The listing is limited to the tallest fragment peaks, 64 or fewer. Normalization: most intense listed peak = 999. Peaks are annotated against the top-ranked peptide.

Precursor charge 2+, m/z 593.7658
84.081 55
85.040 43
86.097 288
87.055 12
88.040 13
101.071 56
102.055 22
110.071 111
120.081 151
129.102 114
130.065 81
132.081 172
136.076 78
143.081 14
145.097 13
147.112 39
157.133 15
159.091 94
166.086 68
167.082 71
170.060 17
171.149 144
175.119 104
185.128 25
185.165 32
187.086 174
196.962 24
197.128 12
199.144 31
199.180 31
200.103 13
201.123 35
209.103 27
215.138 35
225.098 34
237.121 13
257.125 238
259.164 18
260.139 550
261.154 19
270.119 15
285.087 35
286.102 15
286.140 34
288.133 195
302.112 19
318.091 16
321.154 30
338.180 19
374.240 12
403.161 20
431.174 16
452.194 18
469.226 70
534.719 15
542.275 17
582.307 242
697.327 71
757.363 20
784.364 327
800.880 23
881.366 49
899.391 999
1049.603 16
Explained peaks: 86.097 imm L/I, 88.040 imm D, 136.076 imm Y, 159.091 imm W, 175.119 y1, 260.139 a2, 270.119 b2-H2O, 288.133 b2, 302.112 int. WD, 318.091 int. DSD, 321.154 y2-NH3, 338.180 y2, 403.161 b3, 431.174 int. DSDL, 452.194 y3-NH3, 469.226 y3, 534.719 y8-NH3++, 582.307 y4, 697.327 y5, 784.364 y6, 899.391 y7
Matches:
  TWDSDLMYR (confidence 0.99)
Modified residues: none; Formula: C52H75N13O17S; Matched intensity: 59%; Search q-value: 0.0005; Species: Sordaria macrospora; Termini: one end was not made by the enzyme

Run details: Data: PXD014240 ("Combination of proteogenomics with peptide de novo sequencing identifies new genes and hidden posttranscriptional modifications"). The biological material was derived from Sordaria macrospora. Recorded for this sample: strain: R19027 (wild type); genotype: wild type; genome: PRJNA391581; material: mycelium; time: 7 days; medium: BMM liquid medium; method: trypsin digestion, pH 8. Digest: trypsin.